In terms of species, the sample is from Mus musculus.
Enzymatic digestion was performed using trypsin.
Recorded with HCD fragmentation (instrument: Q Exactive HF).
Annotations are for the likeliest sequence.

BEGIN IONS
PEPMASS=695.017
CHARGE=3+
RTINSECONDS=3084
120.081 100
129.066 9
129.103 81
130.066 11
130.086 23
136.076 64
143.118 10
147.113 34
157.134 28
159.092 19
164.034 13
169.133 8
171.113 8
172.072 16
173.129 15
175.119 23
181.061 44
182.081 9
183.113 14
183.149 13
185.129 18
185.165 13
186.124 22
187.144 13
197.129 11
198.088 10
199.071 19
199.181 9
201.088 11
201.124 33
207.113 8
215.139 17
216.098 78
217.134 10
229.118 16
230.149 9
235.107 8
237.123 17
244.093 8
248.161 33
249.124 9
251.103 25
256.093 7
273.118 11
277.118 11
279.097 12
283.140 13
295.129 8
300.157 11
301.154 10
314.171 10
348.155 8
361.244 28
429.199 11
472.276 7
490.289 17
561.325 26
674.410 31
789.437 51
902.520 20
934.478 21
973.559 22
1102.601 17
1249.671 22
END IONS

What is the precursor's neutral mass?
Mass (neutral) 2082.029 Da, computed as (m/z − 1.00728) × 3.

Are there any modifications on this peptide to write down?
No.

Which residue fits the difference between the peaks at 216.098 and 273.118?
The gap amounts to 57.020; the matching residue is glycine (G) at residue mass 57.021.

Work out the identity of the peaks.
147.113 y1 +K, 248.161 y2 +T, 361.244 y3 +L, 490.289 y4 +E, 561.325 y5 +A, 674.410 y6 +L, 789.437 y7 +D, 902.520 y8 +L, 973.559 y9 +A, 1102.601 y10 +E, 1249.671 y11 +F, 934.478 y17^2, 216.098 b2 +SQ, 273.118 b3 +G, 129.103 y1-H2O, 130.086 y1-NH3, 230.149 y2-H2O, 472.276 y4-H2O, 198.088 b2-H2O, 199.071 b2-NH3, 256.093 b3-NH3, 157.134 internal AL-CO, 172.072 internal GN, 185.129 internal AL, 186.124 internal GK, 187.144 internal LT-CO, 197.129 internal LT-H2O, 201.088 internal EA, 201.124 internal LD-CO, 215.139 internal LT, 229.118 internal LD, 249.124 internal FE-CO, 277.118 internal FE, 300.157 internal ALD, 301.154 internal DGK, 314.171 internal EAL, 348.155 internal FEA, 429.199 internal EALD, 120.081 F immonium

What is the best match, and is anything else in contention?
SQGNFDGKFEALDLAELTK
Match probability: 99%

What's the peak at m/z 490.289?
Ion: y4. m/z: 490.289. Corresponds to the last 4 residues (ELTK), charge 1+.

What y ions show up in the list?
y1, y2, y3, y4, y5, y6, y7, y8, y9, y10, y11 and y17.

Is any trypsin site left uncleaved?
Missed cleavages: 1; C-terminal to K8.

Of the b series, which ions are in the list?
b2 and b3.